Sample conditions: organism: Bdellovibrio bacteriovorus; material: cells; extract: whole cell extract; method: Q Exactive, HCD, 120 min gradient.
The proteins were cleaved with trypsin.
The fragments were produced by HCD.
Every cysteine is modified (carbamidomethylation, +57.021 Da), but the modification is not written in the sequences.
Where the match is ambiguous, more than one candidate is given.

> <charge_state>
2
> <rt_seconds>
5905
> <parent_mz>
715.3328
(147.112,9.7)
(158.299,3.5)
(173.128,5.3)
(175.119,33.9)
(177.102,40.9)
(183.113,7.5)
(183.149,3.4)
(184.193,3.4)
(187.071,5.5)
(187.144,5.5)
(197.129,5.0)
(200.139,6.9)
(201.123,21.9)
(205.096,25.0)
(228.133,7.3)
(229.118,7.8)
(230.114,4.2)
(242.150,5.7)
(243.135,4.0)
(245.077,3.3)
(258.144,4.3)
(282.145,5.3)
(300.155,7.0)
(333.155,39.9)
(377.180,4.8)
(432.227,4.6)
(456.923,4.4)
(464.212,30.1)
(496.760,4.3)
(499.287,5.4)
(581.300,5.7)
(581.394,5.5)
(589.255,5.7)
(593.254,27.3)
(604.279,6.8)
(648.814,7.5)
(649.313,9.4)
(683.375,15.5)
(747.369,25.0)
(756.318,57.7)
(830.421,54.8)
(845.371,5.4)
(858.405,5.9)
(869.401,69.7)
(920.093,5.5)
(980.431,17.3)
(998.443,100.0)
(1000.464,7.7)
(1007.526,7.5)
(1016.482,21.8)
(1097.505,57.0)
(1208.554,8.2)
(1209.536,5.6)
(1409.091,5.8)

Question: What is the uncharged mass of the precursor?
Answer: That works out to 1428.651 Da: (m/z − 1.00728) × 2.

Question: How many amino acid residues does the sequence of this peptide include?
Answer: 12 residues.

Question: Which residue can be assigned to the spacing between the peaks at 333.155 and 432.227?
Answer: The difference is 99.072, which corresponds to valine (V), residue mass 99.068.

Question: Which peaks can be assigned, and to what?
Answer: y(1) = 175.119, y(3) = 377.180, y(4) = 464.212, y(5) = 593.254, y(6) = 756.318, y(7) = 869.401, y(8) = 998.443, y(9) = 1097.505, b(2) = 205.096, b(3) = 333.155, b(4) = 432.227, y(8)-H2O = 980.431, y(10)-NH3 = 1208.554, y(10)-H2O 2+ = 604.279, a(2) = 177.102, internal QV-CO = 200.139, internal VE-CO = 201.123, internal QV = 228.133, internal VE = 229.118, internal EL = 243.135

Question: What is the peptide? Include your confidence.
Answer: GFQVELYESSDR (confidence 99%)

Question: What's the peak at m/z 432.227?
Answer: Ion: b(4). m/z: 432.227. Corresponds to the first 4 residues (GFQV), charge 1+.

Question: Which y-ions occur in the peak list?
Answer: y1, y3, y4, y5, y6, y7, y8 and y9.

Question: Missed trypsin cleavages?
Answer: Missed cleavages: none.